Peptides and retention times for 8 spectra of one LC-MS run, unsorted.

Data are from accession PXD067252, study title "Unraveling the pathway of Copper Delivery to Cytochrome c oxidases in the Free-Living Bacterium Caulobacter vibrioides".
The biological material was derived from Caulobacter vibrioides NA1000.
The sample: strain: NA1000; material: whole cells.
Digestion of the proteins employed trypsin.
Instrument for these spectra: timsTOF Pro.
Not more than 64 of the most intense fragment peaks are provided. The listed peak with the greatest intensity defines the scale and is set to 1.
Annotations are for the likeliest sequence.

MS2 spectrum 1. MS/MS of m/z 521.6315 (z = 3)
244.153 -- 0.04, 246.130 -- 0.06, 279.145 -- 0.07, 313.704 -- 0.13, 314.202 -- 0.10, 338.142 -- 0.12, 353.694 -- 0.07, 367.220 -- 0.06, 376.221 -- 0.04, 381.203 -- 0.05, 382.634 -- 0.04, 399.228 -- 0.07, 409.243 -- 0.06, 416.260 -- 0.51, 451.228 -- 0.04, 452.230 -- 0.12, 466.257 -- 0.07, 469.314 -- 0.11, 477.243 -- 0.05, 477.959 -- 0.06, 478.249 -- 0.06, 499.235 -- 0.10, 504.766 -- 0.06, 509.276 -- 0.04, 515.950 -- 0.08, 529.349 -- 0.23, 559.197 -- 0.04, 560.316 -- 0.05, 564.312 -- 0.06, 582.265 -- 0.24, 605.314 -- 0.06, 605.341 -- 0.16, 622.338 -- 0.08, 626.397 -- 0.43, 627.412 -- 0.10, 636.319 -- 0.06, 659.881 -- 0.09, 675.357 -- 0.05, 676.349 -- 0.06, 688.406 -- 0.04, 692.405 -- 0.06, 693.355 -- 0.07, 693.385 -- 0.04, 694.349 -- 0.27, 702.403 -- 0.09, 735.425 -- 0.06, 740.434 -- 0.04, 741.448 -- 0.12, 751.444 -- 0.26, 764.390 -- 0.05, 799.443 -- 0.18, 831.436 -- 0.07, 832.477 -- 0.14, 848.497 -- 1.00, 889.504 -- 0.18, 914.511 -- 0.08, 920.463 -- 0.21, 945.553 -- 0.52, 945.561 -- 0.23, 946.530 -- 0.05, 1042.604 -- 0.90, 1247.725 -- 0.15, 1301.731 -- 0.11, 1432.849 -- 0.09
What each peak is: 416.260 [y4]; 529.349 [y5 +L]; 626.397 [y6 +P]; 313.704 [y6^2]; 740.434 [y7 +N]; 1247.725 [y11]; 659.881 [y12^2 +A]; 582.265 [b5]; 399.228 [y4-NH3]; 1301.731 [y12-NH3]; 920.463 [b8-NH3]; 515.950 [p-NH3^3]; 338.142 [internal AHE]; 451.228 [internal LAHE]
First choice: MLAHEIKNPLAGIR
Probability: 0.99
Elution time: 33.8 minutes

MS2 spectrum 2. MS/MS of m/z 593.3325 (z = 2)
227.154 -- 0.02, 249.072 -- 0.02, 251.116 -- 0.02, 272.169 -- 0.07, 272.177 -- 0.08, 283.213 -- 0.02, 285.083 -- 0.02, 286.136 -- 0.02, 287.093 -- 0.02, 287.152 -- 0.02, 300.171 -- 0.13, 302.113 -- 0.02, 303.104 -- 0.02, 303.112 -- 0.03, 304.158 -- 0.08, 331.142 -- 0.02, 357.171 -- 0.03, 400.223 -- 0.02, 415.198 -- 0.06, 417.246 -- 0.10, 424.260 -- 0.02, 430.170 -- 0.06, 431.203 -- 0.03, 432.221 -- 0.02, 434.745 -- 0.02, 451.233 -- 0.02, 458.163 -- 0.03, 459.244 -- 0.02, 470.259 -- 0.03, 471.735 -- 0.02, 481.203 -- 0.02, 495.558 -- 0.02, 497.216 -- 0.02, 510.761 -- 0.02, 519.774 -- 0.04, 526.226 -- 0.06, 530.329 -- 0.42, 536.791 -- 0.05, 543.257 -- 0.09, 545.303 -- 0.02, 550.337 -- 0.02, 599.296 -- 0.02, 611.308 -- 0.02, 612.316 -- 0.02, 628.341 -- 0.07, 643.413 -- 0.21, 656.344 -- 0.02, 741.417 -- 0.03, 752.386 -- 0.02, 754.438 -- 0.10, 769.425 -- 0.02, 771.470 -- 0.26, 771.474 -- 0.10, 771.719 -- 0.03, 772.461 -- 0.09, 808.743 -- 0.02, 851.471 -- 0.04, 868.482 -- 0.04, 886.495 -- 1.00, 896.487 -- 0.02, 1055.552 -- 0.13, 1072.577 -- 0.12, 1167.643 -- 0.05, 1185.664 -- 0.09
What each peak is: 304.158 [y2 +ER]; 417.246 [y3 +L]; 530.329 [y4 +L]; 643.413 [y5 +I]; 771.474 [y6 +Q]; 886.495 [y7 +D]; 1072.577 [y8 +W]; 536.791 [y8^2]; 300.171 [b2 +LW]; 415.198 [b3 +D]; 543.257 [b4 +Q]; 656.344 [b5 +I]; 769.425 [b6 +L]; 400.223 [y3-NH3]; 754.438 [y6-NH3]; 868.482 [y7-H2O]; 434.745 [y7-H2O^2]; 1055.552 [y8-NH3]; 526.226 [b4-NH3]; 272.177 [a2]; 628.341 [a5]; 1185.664 [p]; 302.113 [internal WD]; 430.170 [internal WDQ]; 470.259 [internal DQIL]
First choice: LWDQILLER
Probability: 0.99
Elution time: 41.2 minutes

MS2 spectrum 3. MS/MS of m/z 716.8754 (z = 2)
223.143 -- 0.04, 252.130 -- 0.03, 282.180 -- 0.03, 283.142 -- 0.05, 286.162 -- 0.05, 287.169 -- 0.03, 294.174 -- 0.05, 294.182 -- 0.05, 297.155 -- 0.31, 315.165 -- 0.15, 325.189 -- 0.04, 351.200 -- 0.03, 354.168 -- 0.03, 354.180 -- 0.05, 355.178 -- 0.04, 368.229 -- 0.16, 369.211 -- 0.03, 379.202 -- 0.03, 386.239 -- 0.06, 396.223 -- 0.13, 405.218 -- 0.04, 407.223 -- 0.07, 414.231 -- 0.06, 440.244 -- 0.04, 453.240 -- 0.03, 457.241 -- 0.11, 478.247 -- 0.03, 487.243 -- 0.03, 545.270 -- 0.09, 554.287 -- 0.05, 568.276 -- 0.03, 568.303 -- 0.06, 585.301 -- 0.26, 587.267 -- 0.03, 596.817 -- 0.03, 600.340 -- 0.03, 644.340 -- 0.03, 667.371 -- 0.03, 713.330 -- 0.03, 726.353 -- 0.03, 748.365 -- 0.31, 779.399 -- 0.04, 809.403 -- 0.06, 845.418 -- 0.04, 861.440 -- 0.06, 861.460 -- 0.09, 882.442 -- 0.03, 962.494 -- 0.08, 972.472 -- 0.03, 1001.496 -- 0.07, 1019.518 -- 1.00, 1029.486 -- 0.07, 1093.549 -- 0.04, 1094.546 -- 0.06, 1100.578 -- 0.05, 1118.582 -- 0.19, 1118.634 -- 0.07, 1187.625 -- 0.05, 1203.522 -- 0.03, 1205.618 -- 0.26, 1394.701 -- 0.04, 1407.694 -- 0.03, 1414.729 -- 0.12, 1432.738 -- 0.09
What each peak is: 294.182 [y2 +FK]; 457.241 [y3 +Y]; 585.301 [y4 +Q]; 748.365 [y5 +Y]; 962.494 [y7 +TL]; 1019.518 [y8 +G]; 1118.582 [y9 +V]; 1205.618 [y10 +S]; 315.165 [b4]; 414.231 [b5 +V]; 568.276 [y4-NH3]; 1001.496 [y8-H2O]; 1100.578 [y9-H2O]; 644.340 [y11-NH3^2]; 297.155 [b4-H2O]; 396.223 [b5-H2O]; 453.240 [b6-H2O]; 554.287 [b7-H2O]; 667.371 [b8-H2O]; 287.169 [a4]; 386.239 [a5]; 1432.738 [p]
First choice: AGVSVGTLYQYFK
Probability: 0.99
Elution time: 42.1 minutes

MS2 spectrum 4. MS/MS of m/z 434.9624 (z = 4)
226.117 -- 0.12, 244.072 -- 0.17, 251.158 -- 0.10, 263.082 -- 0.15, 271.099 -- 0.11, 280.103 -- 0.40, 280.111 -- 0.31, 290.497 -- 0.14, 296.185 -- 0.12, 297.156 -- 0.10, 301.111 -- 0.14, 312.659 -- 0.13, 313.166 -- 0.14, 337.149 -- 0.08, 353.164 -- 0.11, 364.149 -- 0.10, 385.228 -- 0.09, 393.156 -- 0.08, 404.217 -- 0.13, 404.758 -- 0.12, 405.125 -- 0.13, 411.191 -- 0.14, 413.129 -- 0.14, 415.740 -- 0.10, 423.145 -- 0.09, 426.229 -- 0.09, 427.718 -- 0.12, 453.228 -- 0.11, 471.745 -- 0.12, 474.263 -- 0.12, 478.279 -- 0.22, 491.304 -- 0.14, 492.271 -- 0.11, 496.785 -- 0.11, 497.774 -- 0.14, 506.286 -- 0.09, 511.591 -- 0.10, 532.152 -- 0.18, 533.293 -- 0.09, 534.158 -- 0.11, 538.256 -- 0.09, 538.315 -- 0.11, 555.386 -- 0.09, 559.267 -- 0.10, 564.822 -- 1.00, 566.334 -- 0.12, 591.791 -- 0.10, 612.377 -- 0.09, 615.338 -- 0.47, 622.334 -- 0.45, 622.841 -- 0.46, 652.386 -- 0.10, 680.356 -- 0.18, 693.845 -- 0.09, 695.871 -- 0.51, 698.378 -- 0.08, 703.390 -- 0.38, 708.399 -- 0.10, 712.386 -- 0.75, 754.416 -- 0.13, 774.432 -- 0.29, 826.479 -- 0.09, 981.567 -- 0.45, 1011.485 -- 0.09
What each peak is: 478.279 [y4]; 615.338 [y5 +H]; 712.386 [y6 +P]; 981.567 [y8 +LR]; 564.822 [y9^2 +F]; 622.334 [y10^2 +D]; 695.871 [y11^2 +F]; 426.229 [y7-NH3^2]; 622.841 [y10^2 M+1]
First choice: GEC(cam)FDFLRPHGFVR
Probability: 0.99
Elution time: 36.9 minutes

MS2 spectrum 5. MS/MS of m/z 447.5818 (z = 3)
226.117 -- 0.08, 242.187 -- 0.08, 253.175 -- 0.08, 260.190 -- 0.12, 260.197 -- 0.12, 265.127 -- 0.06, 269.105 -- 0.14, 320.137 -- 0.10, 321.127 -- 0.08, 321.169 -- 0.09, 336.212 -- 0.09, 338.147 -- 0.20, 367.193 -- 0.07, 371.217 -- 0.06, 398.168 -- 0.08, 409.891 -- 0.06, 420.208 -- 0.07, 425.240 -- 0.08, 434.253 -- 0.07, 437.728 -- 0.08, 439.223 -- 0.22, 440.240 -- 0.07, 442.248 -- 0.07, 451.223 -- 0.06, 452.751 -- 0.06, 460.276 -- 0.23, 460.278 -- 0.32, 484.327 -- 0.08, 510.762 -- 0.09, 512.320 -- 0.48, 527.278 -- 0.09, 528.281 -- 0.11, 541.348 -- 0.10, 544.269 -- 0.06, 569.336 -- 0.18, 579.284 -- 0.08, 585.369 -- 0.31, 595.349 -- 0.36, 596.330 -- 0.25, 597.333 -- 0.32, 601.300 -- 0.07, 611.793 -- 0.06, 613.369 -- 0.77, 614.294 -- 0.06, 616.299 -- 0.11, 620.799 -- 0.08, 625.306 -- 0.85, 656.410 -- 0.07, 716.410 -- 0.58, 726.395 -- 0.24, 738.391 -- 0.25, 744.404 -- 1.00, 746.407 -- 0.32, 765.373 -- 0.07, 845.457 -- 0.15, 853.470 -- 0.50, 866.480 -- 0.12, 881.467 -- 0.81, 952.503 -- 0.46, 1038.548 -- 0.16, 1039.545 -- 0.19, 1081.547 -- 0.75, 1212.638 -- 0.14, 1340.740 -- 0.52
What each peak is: 260.197 [y2 +LK]; 460.276 [y4 +AE]; 597.333 [y5 +H]; 409.891 [y10^3]; 512.320 [b4]; 613.369 [b5 +T]; 744.404 [b6 +M]; 881.467 [b7 +H]; 952.503 [b8 +A]; 1081.547 [b9 +E]; 242.187 [y2-H2O]; 527.278 [y9-H2O^2]; 726.395 [b6-H2O]; 484.327 [a4]; 585.369 [a5]; 716.410 [a6]; 853.470 [a7]; 1340.740 [p]; 269.105 [internal MH]; 320.137 [internal HAE-H2O]; 338.147 [internal HAE]
First choice: LRLETMHAELK
Probability: 0.99
Elution time: 27.6 minutes

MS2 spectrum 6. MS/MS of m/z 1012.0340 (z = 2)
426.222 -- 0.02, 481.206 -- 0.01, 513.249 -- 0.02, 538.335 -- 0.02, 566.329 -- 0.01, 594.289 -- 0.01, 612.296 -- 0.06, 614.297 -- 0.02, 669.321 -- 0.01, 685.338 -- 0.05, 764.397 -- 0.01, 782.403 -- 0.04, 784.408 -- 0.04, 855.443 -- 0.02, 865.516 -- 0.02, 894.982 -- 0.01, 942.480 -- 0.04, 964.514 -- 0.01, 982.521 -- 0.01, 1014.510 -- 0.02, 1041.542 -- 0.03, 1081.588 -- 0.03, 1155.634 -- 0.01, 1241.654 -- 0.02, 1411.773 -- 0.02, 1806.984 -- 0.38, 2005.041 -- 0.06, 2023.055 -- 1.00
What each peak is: 426.222 [y4]; 513.249 [y5 +S]; 614.297 [y6 +T]; 685.338 [y7 +A]; 784.408 [y8 +V]; 855.443 [y9 +A]; 942.480 [y10 +S]; 1041.542 [y11 +V]; 1241.654 [y13 +SL]; 1411.773 [y15 +GL]; 1806.984 [y20]; 612.296 [b7]; 669.321 [b8 +G]; 782.403 [b9 +L]; 982.521 [b11 +SL]; 1081.588 [b12 +V]; 894.982 [y20-H2O^2]; 481.206 [b6-H2O]; 594.289 [b7-H2O]; 764.397 [b9-H2O]; 964.514 [b11-H2O]; 2023.055 [p]
First choice: SEPGAGLGLSLVSAVATSHGGR
Probability: 0.99
Elution time: 40.4 minutes

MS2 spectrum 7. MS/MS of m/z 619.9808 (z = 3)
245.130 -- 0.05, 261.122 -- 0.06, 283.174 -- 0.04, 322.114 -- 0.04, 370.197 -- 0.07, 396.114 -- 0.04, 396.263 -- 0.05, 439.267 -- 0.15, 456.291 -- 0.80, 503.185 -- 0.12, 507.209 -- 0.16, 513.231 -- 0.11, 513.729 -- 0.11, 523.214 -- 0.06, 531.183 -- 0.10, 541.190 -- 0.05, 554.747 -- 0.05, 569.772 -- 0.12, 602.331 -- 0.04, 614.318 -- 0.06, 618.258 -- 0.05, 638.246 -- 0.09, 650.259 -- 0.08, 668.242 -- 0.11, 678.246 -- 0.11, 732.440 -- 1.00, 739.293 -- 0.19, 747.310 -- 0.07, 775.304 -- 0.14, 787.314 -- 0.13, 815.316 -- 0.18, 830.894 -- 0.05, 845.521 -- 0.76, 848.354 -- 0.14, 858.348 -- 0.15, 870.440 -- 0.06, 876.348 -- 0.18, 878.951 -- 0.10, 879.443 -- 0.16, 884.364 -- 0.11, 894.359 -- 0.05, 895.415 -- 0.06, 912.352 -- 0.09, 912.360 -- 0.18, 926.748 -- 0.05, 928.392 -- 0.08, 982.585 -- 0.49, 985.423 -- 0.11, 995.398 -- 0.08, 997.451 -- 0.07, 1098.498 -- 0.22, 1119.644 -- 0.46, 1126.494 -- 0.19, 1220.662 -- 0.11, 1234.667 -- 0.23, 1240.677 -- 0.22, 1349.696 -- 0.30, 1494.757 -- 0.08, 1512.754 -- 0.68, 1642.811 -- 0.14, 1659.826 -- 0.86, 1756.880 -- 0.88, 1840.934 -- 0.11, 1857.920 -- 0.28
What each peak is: 456.291 [y4]; 732.440 [y6 +LY]; 845.521 [y7 +L]; 982.585 [y8 +H]; 1119.644 [y9 +H]; 1234.667 [y10 +D]; 1349.696 [y11 +D]; 1512.754 [y12 +Y]; 1659.826 [y13 +F]; 1756.880 [y14 +P]; 878.951 [y14^2]; 739.293 [b6]; 876.348 [b7 +H]; 507.209 [b8^2 +H]; 1126.494 [b9 +L]; 439.267 [y4-NH3]; 602.331 [y5-NH3]; 1494.757 [y12-H2O]; 1642.811 [y13-NH3]; 870.440 [y14-NH3^2]; 858.348 [b7-H2O]; 995.398 [b8-H2O]; 554.747 [b9-H2O^2]; 848.354 [a7]; 1098.498 [a9]; 1857.920 [p]; 245.130 [internal PF]; 261.122 [internal YP]; 531.183 [internal YDDH]; 541.190 [internal FYDD]; 638.246 [internal PFYDD]; 775.304 [internal PFYDDH]
First choice: TPFYDDHHLLYPIAR
Probability: 0.99
Elution time: 36.6 minutes

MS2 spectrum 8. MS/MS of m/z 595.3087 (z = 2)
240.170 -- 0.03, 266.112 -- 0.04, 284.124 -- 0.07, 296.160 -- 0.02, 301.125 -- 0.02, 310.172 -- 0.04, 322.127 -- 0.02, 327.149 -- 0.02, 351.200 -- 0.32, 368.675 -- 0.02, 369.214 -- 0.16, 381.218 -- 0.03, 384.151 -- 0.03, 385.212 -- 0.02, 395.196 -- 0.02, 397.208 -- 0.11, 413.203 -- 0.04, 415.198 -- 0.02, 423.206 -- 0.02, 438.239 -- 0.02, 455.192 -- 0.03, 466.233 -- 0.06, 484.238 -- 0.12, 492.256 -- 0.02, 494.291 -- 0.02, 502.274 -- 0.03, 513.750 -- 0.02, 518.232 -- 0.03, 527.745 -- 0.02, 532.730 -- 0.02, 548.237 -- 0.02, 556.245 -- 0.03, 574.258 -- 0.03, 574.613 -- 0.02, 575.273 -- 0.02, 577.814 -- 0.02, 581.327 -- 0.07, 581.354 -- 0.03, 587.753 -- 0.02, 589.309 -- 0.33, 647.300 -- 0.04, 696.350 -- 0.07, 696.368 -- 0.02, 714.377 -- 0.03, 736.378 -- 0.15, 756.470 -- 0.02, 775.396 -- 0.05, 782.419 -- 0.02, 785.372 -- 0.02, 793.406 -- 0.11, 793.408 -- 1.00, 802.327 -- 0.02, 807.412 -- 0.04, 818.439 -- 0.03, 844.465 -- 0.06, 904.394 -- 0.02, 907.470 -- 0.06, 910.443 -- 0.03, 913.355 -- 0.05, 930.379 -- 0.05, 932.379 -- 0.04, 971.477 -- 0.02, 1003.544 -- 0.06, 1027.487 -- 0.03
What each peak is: 310.172 [y2 +YK]; 381.218 [y3 +A]; 494.291 [y4 +L]; 581.327 [y5 +S]; 696.350 [y6 +D]; 793.408 [y7 +P]; 1003.544 [y9 +PI]; 502.274 [y9^2]; 284.124 [b3 +EGP]; 397.208 [b4 +I]; 775.396 [y7-H2O]; 266.112 [b3-H2O]; 369.214 [a4]; 413.203 [internal IPDS]; 484.238 [internal PDSLA]; 647.300 [internal PDSLAY]
First choice: EGPIPDSLAYK
Probability: 0.99
Probable second peptide in the scan: YGYAFPPGYR, 2+, precursor 595.78. Ions: 455.192 [b4]; 492.256 [y4]; 589.309 [y5]; 736.378 [y6]; 807.412 [y7]
Elution time: 33.2 minutes